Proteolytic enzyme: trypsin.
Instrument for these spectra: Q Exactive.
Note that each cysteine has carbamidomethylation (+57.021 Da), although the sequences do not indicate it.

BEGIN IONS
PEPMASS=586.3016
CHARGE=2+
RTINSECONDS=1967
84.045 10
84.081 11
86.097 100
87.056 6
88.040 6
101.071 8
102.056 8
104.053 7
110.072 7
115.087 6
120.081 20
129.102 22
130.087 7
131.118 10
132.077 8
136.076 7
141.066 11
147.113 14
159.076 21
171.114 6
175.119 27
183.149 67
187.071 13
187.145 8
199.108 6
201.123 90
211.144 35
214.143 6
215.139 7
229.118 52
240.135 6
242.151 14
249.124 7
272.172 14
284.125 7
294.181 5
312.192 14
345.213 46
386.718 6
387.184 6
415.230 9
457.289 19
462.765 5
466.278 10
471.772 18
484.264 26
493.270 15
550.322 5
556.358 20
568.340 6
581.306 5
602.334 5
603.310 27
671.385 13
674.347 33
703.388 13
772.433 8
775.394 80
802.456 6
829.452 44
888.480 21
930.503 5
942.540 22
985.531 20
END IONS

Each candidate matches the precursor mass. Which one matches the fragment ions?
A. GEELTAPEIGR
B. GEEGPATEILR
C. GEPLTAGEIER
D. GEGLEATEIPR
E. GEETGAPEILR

C; GEPLTAGEIER.

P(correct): 99%
Peaks accounted for: y1 175.119 | y5 603.310 | y6 674.347 | y7 775.394 | y8 888.480 | y9 985.531 | y9²⁺ 493.270 | b2 187.071 | b3 284.125 | y9-H2O²⁺ 484.264 | a2 159.076 | PLT-H2O internal 294.181 | PLT internal 312.192 | Imm-E-H2O 84.045 | Imm-L/I 86.097 | Imm-E 102.056